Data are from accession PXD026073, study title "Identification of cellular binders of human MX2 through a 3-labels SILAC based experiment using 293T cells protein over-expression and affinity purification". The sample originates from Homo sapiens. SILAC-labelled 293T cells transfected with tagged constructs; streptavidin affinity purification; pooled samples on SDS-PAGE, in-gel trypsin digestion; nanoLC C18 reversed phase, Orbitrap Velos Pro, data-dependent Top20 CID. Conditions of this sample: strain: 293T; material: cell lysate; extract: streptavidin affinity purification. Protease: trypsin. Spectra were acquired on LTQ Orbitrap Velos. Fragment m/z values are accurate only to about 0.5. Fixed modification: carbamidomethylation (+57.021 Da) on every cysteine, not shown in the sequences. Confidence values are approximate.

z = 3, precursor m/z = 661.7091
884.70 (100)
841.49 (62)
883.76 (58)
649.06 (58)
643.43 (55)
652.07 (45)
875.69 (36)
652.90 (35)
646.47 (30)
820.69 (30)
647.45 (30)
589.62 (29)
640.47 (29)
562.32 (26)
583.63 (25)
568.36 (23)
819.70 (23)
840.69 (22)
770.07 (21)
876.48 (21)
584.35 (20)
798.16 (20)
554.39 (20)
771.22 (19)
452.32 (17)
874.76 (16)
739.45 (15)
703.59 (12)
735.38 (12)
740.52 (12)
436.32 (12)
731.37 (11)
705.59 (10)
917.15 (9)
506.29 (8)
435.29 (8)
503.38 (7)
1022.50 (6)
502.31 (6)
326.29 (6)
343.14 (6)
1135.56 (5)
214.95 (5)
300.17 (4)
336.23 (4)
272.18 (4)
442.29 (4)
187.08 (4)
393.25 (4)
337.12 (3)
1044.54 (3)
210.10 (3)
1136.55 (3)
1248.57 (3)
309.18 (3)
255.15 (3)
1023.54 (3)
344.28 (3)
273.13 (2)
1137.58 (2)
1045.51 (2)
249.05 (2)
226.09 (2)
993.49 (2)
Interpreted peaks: 506.29 = y5, 735.38 = y8 +TGA, 884.70 = y17++, 214.95 = b2 +TI, 343.14 = b3 +Q, 442.29 = b4 +V, 1022.50 = b9, 1135.56 = b10 +I, 568.36 = b10++, 1248.57 = b11 +L, 739.45 = b14++ +TGA, 917.15 = b18++, 326.29 = b3-NH3, 554.39 = b5-NH3, 187.08 = a2, 1023.54 = b9 isotope, 1136.55 = b10 isotope
Possible identities:
1. TIQVENSHLILTGAGALNK[Label:2H(4)] [high, 98%]
Modifications: a SILAC label on K19
Chemical formula: C86H143[2H]4N25O28
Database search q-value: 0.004
Source protein: Acetyl-CoA carboxylase 1 (ACACA, Q13085)
Location: 1838-1856
Species: Homo sapiens
Order not fixed by the main ion series: T1-I2, E5-L9, T12-A14, G15-N18